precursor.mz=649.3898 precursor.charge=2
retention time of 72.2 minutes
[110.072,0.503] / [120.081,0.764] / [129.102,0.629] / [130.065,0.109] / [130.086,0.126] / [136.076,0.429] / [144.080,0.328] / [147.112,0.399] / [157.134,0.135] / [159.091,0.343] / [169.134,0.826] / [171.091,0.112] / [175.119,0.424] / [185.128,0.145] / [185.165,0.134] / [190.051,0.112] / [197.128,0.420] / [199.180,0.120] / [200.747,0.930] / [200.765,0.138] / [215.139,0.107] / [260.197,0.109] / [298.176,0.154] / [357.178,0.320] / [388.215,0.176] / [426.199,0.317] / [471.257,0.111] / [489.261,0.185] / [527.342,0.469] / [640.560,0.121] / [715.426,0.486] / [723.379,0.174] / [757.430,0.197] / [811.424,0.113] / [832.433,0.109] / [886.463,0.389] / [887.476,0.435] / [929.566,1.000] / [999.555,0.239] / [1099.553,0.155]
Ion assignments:
147.11	y1 +K
489.26	y4 +QDV
715.43	y6 +LL
929.57	y8 +TL
129.10	y1-H2O
130.09	y1-NH3
471.26	y4-H2O
Best hit: ATPVTLLLQDVK
P(correct): 90%
Modifications: none
Formula: C59H104N14O18
Monoisotopic mass: 1296.7653 Da
Explained intensity: 23%
Cleavages seen: 4 of 11
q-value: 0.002
Source protein: 116 kDa U5 small nuclear ribonucleoprotein component (410414, A0A7M7R7N9)
Position in protein: 190-201
Precursor neutral mass: 1296.765 Da

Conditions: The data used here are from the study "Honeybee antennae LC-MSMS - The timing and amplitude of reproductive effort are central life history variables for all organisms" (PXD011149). This one is from Apis mellifera. The peptides come from proteins digested with trypsin. Spectra were acquired on Q Exactive.